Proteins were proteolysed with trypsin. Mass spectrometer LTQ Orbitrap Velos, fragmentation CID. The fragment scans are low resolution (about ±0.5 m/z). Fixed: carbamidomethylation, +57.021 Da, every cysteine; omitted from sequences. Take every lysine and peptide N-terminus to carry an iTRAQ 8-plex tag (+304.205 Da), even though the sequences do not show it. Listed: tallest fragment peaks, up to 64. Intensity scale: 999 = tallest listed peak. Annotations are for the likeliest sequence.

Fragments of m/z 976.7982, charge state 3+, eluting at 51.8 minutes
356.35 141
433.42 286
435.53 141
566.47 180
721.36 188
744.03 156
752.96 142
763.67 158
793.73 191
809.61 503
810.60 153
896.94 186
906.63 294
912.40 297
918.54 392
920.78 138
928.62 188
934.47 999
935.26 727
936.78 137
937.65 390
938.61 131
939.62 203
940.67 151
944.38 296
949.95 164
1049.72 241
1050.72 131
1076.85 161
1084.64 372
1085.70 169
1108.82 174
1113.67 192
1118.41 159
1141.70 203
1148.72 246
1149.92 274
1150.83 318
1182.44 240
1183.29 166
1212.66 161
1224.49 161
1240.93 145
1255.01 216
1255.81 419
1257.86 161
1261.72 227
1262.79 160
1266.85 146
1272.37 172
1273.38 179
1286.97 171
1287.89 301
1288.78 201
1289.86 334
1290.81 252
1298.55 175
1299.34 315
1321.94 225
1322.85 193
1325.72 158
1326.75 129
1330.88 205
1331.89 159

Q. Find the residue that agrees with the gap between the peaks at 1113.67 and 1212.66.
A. Gap of 98.99 observed, consistent with residue mass 99.07 for valine (V).

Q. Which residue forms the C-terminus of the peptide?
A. That is leucine or isoleucine (L/I).

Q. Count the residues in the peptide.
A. Residues: 22.

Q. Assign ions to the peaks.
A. y3 +SHL 356.35; y5 +PL 566.47; y7^2 +RM[Oxidation] 435.53; y9 +ED 1113.67; y10 +V 1212.66; y11 +L 1325.72; y13^2 +TV 763.67; y19^2 1118.41; b1 +Q 433.42; b4 +CTD 809.61; b5 +Q 937.65; b6 +F 1084.64; b7 +G 1141.70; b16^2 1108.82; b17^2 +M[Oxidation] 1182.44; b20^2 +PLS 1330.88; b11-H2O^2 793.73; b20-H2O^2 1321.94; b4 isotope 810.60; b5 isotope 938.61; b6 isotope 1085.70; y11 isotope 1326.75

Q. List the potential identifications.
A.
#1 QCTDQFGM[Oxidation]DTVLVEDRM[Oxidation]PLSHL (secure)

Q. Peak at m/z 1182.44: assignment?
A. m/z 1182.44: b17^2, the first 17 residues (QCTDQFGMDTVLVEDRM), charge 2+.

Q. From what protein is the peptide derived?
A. FAM20 C-terminal domain-containing protein (Fam20b, A6ID16, Rattus norvegicus), residues 388 to 409.

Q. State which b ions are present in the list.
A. b1, b4, b5, b6, b7, b16, b17 and b20.